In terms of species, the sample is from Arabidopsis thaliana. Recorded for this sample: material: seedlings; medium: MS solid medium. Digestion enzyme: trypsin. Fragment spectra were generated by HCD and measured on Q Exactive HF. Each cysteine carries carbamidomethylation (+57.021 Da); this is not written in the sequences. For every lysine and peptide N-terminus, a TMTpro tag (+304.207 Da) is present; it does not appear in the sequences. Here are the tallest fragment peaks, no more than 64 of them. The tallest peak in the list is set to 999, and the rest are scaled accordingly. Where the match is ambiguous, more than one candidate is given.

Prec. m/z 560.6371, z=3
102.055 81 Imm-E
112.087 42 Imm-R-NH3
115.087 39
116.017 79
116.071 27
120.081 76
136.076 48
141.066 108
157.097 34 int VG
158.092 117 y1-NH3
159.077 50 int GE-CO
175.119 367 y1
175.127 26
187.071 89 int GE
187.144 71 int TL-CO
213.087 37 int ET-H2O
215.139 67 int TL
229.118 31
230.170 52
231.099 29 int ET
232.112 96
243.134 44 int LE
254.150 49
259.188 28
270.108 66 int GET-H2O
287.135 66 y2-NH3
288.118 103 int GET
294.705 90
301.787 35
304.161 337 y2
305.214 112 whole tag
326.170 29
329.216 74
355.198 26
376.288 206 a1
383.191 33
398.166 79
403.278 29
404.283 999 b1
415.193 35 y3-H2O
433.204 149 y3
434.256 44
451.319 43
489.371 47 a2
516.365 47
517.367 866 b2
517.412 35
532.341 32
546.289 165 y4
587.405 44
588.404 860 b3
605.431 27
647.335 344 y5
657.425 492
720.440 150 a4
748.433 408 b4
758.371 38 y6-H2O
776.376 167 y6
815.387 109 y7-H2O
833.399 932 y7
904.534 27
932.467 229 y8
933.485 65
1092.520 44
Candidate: VIACVGETLEER - 99%
Mods: only the fixed ones; Molecular formula: C65[13C]7H123N17[15N]2O24S; Calculated monoisotopic mass: 1678.8885 Da; Explained intensity: 79%; From protein: Triosephosphate isomerase, cytosolic (CTIMC, P48491)